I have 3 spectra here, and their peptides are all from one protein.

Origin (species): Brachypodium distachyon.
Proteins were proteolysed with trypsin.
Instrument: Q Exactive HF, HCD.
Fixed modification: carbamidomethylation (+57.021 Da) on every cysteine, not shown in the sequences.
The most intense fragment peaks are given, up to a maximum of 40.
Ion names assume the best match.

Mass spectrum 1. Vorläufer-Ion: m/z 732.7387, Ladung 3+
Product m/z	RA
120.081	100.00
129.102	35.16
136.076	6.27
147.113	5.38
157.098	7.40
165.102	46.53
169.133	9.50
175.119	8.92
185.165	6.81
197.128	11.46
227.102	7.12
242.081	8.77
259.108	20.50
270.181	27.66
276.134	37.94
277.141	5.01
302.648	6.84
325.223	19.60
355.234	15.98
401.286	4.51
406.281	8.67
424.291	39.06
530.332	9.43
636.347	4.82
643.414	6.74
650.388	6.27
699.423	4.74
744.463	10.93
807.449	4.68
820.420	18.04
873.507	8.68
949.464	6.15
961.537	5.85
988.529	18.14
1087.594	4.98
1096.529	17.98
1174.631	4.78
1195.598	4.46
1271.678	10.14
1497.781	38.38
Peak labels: y(1) +R = 175.119 | y(3) +IL = 401.286 | y(4) +E = 530.332 | y(5) +I = 643.414 | y(6) +T = 744.463 | y(7) +E = 873.507 | y(8) +D = 988.529 | y(9) +V = 1087.594 | y(10) +S = 1174.631 | y(11) +P = 1271.678 | y(11)++ = 636.347 | y(13) +PE = 1497.781 | b(2) +FQ = 276.134 | b(6) = 699.423 | b(2)-NH3 = 259.108 | internal-PV-CO = 169.133 | internal-PV = 197.128 | internal-PE = 227.102 | internal-PVK = 325.223 | internal-PVKV = 424.291 | internal-PVKVPE = 650.388 | imm F = 120.081
Putative IDs:
1. FQPVKVPEPSVDETIEILR - confident, 99%

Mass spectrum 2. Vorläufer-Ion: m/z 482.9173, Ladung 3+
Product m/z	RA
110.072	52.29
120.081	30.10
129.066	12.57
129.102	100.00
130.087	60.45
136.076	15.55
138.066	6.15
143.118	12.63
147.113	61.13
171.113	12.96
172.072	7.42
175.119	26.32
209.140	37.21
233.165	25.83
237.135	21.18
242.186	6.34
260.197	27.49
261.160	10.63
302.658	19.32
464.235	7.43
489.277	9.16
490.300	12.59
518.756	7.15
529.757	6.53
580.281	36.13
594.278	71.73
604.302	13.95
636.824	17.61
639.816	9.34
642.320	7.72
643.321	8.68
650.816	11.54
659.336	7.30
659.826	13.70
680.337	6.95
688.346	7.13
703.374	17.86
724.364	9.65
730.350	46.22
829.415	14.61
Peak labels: y(1) +K = 147.113 | y(2) +L = 260.197 | y(11)++ = 688.346 | b(2) +AG = 129.066 | b(6) = 642.320 | b(8)++ +RE = 464.235 | b(9)++ +M = 529.757 | b(10)++ +E = 594.278 | b(11)++ +L = 650.816 | y(1)-H2O = 129.102 | y(1)-NH3 = 130.087 | y(2)-H2O = 242.186
Putative IDs:
1. AGELRDREMELK - confident, 99%

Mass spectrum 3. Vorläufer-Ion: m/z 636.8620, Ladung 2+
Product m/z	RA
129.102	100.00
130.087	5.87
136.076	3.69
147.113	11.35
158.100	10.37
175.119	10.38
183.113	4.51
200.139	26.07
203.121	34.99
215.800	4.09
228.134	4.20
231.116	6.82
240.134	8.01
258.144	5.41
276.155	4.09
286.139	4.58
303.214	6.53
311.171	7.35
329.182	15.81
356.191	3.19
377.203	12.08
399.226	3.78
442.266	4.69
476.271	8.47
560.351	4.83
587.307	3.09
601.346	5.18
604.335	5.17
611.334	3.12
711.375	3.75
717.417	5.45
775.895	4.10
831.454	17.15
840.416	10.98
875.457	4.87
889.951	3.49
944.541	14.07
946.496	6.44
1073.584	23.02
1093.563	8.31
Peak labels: y(1) +K = 147.113 | y(2) +E = 276.155 | y(3) +T = 377.203 | y(4) +V = 476.271 | y(5) +Q = 604.335 | y(6) +L = 717.417 | y(7) +N = 831.454 | y(8) +I = 944.541 | y(9) +E = 1073.584 | y(10)++ +K = 601.346 | b(2) +AK = 200.139 | b(3) +E = 329.182 | b(4) +I = 442.266 | b(7)++ +NLQ = 399.226 | y(1)-H2O = 129.102 | y(1)-NH3 = 130.087 | y(2)-H2O = 258.144 | y(5)-NH3 = 587.307 | b(2)-NH3 = 183.113 | b(3)-H2O = 311.171 | internal-IN = 228.134 | internal-NLQ = 356.191
Putative IDs:
1. AKEINLQVTEK - confident, 99%

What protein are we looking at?
Clp R domain-containing protein (LOC100825356, I1ITH3).

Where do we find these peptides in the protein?
FQPVKVPEPSVDETIEILR (424-442), AGELRDREMELK (529-540), AKEINLQVTEK (835-845).

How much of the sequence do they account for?
Coverage by residue: 42 of 920 (5%).